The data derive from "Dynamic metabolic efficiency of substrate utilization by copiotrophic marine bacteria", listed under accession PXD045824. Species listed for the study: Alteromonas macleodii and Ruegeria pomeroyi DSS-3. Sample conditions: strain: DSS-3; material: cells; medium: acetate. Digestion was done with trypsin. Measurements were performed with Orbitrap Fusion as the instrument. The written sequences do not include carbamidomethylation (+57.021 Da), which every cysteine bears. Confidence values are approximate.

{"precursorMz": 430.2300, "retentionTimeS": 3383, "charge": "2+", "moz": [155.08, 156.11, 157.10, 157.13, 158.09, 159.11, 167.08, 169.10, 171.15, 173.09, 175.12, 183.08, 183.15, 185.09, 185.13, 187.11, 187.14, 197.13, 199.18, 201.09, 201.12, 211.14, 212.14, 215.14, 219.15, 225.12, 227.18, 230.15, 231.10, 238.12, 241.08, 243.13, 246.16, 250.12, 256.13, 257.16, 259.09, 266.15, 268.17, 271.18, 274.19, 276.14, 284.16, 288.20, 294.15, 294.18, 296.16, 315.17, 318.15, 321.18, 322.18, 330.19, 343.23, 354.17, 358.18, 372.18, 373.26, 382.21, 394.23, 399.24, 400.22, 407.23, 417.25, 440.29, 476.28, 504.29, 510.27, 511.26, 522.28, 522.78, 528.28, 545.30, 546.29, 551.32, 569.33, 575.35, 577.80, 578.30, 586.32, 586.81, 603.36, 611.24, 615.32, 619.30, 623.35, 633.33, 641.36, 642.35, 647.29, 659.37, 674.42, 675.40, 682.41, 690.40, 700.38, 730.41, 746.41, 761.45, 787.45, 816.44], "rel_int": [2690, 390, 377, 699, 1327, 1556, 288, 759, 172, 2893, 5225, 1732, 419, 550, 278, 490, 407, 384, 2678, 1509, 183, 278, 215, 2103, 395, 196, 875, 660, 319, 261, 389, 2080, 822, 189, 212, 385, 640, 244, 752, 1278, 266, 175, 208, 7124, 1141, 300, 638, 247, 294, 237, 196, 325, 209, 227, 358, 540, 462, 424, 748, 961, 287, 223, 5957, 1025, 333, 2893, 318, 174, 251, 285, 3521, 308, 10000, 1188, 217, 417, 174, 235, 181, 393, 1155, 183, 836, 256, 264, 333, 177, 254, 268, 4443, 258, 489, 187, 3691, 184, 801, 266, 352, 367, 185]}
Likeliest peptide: EALEELR 99%
PTMs: none
Error: +0.9 ppm
Matched intensity: 59%
Taxon: Ruegeria pomeroyi
Observed mass: 858.445 Da
Annotation: 546.29 (y4) | 288.20 (y2) | 417.25 (y3) | 175.12 (y1) | 659.37 (y5) | 528.28 (y4-18) | 173.09 (a2) | 215.14 (int(LE-28)) | 243.13 (int(LE)) | 183.08 (b2-18) | 201.09 (b2) | 158.09 (y1-17) | 271.18 (y2-17) | 399.24 (y3-18) | 730.41 (y6) | 157.13 (int(AL-28)) | 259.09 (int(EE)) | 296.16 (b3-18) | 372.18 (int(LEE)) | 241.08 (int(EE-18)) | 330.19 (y5(2+)) | 231.10 (int(EE-28)) | 400.22 (y3-17) | 185.13 (int(AL)) | 642.35 (y5-17) | 321.18 (y5-18(2+)) | 354.17 (int(LEE-18)) | 225.12 (int(LE-18)) | 641.36 (y5-18)
Another precursor seems to contribute: APSVMVVR, 2+, precursor 429.75. Ions: 169.10 (b2) | 256.13 (b3) | 274.19 (y2) | 373.26 (y3) | 603.36 (y5) | 690.40 (y6) | 787.45 (y7)